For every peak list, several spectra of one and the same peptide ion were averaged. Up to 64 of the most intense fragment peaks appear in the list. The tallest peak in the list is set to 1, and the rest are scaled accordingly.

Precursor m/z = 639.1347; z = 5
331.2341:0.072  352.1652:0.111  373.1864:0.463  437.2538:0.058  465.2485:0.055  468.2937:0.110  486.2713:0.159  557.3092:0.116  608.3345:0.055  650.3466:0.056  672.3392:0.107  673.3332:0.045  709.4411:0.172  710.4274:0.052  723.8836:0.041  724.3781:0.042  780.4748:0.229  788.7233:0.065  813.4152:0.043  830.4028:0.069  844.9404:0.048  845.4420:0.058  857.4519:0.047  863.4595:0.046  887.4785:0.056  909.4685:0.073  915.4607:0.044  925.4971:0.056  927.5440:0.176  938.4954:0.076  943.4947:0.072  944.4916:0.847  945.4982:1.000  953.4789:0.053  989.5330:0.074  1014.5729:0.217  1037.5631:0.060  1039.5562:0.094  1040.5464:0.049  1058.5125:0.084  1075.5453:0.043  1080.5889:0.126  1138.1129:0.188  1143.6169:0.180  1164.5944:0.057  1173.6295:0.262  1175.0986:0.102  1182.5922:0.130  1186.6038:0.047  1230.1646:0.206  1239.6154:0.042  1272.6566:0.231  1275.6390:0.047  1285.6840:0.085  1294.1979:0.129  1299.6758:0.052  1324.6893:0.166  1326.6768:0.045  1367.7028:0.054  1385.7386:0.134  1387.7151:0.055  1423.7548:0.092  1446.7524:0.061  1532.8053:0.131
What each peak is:
- y3 +ALK, 331.2341
- y4 +H, 468.2937
- y7 +AGL, 709.4411
- y8 +A, 780.4748
- y9 +F, 927.5440
- y10 +S, 1014.5729
- y11 +E, 1143.6169
- y12 +E, 1272.6566
- y13 +L, 1385.7386
- y14 +F, 1532.8053
- y20++, 1080.5889
- y21++ +D, 1138.1129
- y22++ +A, 1173.6295
- y23++ +L, 1230.1646
- y24++ +Q, 1294.1979
- y25++ +F, 1367.7028
- y26+++ +P, 944.4916
- y22-H2O++, 1164.5944
- y24-NH3++, 1285.6840
- int(PFQ), 373.1864
- int(PFQL), 486.2713
- int(PFQLA), 557.3092
- int(PFQLAD), 672.3392
- int(PFQLAD) isotope, 673.3332
Candidates:
1) M[Oxidation]NVPFQLADSALDKLFLEESFAAGLHALK [0.85]
2) MNVP[Oxidation]FQLADSALDKLFLEESFAAGLHALK [0.10]
The peaks do not settle the modification site.
Formula: C146H227N35O43S
Calculated mass: 3190.6373 Da
Explained intensity: 56%
Order not fixed by the main ion series: M1-V3, S10-L15, A23-L25, A27-K29

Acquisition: Taxon: Escherichia coli. Fragment ions were generated by HCD.